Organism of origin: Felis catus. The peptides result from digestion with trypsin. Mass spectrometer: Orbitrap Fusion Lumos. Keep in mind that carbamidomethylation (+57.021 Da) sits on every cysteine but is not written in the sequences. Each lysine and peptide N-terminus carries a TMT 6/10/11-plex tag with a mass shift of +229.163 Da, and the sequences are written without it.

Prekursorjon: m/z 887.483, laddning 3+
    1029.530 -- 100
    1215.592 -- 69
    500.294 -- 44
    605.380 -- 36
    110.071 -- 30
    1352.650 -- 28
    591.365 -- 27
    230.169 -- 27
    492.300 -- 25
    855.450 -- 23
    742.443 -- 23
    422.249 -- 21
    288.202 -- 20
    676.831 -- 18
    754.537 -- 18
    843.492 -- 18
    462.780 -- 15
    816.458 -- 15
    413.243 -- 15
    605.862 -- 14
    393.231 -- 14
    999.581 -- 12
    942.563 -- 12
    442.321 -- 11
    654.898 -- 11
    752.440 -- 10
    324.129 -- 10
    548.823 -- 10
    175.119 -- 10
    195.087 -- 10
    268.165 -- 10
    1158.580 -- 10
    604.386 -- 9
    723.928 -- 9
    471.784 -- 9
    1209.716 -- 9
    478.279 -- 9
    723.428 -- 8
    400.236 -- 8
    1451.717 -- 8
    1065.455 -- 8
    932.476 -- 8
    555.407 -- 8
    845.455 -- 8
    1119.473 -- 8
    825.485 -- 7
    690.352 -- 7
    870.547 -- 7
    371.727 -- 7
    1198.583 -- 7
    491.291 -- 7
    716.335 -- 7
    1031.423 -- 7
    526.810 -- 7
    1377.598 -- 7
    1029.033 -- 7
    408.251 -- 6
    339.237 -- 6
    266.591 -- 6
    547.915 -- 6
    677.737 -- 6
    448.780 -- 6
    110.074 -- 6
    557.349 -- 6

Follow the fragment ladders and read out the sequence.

From precursor m/z 887.483 and charge 3+, the neutral mass comes to 2659.427 Da.

For the y series, read from the C-terminus and start from water plus a proton (19.018):
y1 175.119: +156.101 = R
y2 288.202: +113.083 = L/I
y? 845.455: +557.253 = an unassigned stretch
y? 932.476: +87.021 = S
y? 1029.530: +97.054 = P
y? 1158.580: +129.050 = E
y? 1215.592: +57.012 = G
y? 1352.650: +137.058 = H
y? 1451.717: +99.067 = V
Subtract the last y ion from the whole peptide (MH+): 1208.72 = an unassigned stretch

b series | from N-terminus | start H+ (1.007):
b1 393.231: +392.224 = Y with the terminal +229.16
b2 492.300: +99.069 = V
b3 605.380: +113.080 = L/I
b4 742.443: +137.063 = H
b5 843.492: +101.049 = T
b6 942.563: +99.071 = V
b7 999.581: +57.018 = G
b9 1209.716: +210.135 = a gap that fits L/I + P (order open)

Result: YVLHTVG{210.135}VHGEPS{557.253}LR, incomplete where a mass is shown. Each L may be isoleucine.

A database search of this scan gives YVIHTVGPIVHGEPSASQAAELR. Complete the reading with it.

- PI: calculated 210.137, observed 210.135
- ASQAAE: calculated 557.245, observed 557.253
The peptide's calculated mass is 2659.428 Da.

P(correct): 0.99
Explained peaks:
- 1029.530: y10
- 1215.592: y12
- 500.294: b7²⁺
- 605.380: b3
- 110.071: immonium H
- 1352.650: y13
- 230.169: whole tag
- 492.300: b2
- 742.443: b4
- 422.249: b5²⁺
- 288.202: y2
- 676.831: y13²⁺
- 843.492: b5
- 462.780: b6-H2O²⁺
- 816.458: b13²⁺
- 413.243: b5-H2O²⁺
- 393.231: b1
- 999.581: b7
- 942.563: b6
- 654.898: b10²⁺
- 324.129: internal-HGE
- 548.823: b8²⁺
- 175.119: y1
- 195.087: internal-HG
- 268.165: internal-GPI
- 1158.580: y11
- 723.928: b11²⁺+i
- 471.784: b6²⁺
- 1209.716: b9
- 723.428: b11²⁺
- 1451.717: y14
- 932.476: y9
- 845.455: y8
- 825.485: b5-H2O
- 371.727: b4²⁺
- 491.291: b7-H2O²⁺